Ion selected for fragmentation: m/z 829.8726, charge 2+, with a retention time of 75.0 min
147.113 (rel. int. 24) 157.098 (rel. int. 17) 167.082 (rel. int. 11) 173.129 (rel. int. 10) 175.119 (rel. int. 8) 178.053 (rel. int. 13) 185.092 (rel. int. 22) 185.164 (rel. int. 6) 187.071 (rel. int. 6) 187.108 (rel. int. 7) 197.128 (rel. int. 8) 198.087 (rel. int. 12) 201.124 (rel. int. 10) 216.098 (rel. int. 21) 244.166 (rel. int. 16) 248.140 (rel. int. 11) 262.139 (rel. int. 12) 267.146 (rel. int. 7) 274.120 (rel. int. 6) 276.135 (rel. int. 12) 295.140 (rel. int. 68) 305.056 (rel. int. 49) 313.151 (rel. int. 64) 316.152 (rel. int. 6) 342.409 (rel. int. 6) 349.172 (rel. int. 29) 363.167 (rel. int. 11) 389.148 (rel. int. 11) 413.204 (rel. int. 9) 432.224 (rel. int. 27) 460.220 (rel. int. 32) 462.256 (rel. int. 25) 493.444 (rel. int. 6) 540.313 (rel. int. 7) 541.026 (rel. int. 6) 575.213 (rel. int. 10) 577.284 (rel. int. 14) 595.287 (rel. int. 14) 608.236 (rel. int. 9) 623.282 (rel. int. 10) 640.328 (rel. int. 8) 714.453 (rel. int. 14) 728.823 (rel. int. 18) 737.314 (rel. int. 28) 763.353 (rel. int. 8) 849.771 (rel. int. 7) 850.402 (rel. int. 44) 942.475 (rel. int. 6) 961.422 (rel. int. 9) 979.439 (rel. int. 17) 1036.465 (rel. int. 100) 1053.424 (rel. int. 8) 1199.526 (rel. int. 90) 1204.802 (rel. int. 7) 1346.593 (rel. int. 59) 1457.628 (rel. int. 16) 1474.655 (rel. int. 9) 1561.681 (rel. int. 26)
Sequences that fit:
* PSQFYGELC[Carbamidomethyl]DLSDK 0.99
Modified residues: carbamidomethylation on C9; Formula: C72H107N17O26S; Mass error: +0.8 ppm; Matched intensity: 80%; Cleavages seen: 13 of 13; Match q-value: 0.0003; Protein match: Complement component C8 beta chain (C8b, Q8BH35); Location: 91-104; Organism: Mus musculus; Measured neutral mass: 1657.731 Da
Peaks accounted for:
- 1036.47: y9
- 1199.53: y10
- 295.14: b3-18
- 313.15: b3
- 1346.59: y11
- 850.40: y7
- 460.22: b4
- 349.17: y3
- 737.31: y6
- 432.22: a4
- 1561.68: y13
- 462.26: y4
- 147.11: y1
- 185.09: b2
- 216.10: SQ internal
- 728.82: y12-18^2+
- 157.10: a2
- 979.44: y8
- 1457.63: y12-17
- 595.29: a5
- 577.28: y5
- 262.14: y2
- 276.14: QF internal
- 198.09: SQ-18 internal
- 248.14: QF-28 internal
- 389.15: LC[Carbamidomethyl]D internal
- 167.08: b2-18
- 363.17: SQF internal
- 201.12: LS internal
- 623.28: b5
- 173.13: LS-28 internal
- 961.42: y8-18
- 1474.66: y12
- 274.12: LC[Carbamidomethyl] internal
- 316.15: DLS internal
- 187.07: GE internal

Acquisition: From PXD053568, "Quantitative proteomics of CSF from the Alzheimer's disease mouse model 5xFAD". Derived from Mus musculus. Conditions of this sample: material: cerebrospinal fluid. For digestion, trypsin was used. Mass spectrometer Q Exactive HF, fragmentation HCD.